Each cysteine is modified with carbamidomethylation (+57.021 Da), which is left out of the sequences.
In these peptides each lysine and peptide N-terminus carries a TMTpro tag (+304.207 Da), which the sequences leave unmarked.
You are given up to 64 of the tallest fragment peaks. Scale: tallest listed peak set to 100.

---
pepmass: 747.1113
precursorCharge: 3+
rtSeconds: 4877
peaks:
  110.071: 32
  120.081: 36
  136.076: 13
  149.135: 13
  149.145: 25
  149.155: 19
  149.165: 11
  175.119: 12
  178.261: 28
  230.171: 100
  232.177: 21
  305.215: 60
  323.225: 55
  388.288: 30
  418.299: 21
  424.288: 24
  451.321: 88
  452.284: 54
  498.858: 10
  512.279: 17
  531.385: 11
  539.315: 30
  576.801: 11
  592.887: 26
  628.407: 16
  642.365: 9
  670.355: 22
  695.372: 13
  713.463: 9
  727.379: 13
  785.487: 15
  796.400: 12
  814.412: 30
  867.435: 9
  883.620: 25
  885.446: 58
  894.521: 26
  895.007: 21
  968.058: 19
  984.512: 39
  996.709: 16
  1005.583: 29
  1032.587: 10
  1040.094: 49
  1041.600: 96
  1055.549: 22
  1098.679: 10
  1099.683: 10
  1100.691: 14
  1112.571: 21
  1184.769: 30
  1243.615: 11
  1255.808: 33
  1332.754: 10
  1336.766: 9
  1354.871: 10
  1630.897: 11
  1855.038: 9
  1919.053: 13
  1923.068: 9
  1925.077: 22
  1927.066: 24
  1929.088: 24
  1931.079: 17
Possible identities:
- FSMGSAVAGMLKK (confident)
Modified residues: only the fixed ones | Elemental formula: C82[13C]21H174N18[15N]6O25S2 | Theoretical neutral mass: 2238.3050 Da | Precursor error: +3.2 ppm | Share of listed intensity explained: 49% | Bond coverage: 12 of 12 | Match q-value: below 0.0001 | Residues whose order the peaks leave open: none
Annotation: 120.081 is immonium F, 305.215 is intact tag, 424.288 is a1, 451.321 is y1, 452.284 is b1, 498.858 is y3^2, 539.315 is b2, 592.887 is y5^2, 628.407 is y6^2, 642.365 is a3, 670.355 is b3, 713.463 is y8^2, 727.379 is b4, 785.487 is y10^2, 796.400 is b5-18, 814.412 is b5, 867.435 is b6-18, 883.620 is y2, 885.446 is b6, 894.521 is y12^2, 895.007 is b12^2, 984.512 is b7, 996.709 is y3, 1055.549 is b8, 1112.571 is b9, 1184.769 is y5, 1243.615 is b10, 1255.808 is y6, 1354.871 is y7

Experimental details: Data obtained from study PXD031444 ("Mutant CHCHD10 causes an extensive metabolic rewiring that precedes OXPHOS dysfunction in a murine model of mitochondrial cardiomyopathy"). Derived from Mus musculus. Experimental condition: material: heart. Proteins were proteolysed with trypsin. Instrument: Orbitrap Fusion Lumos (fragmentation by HCD).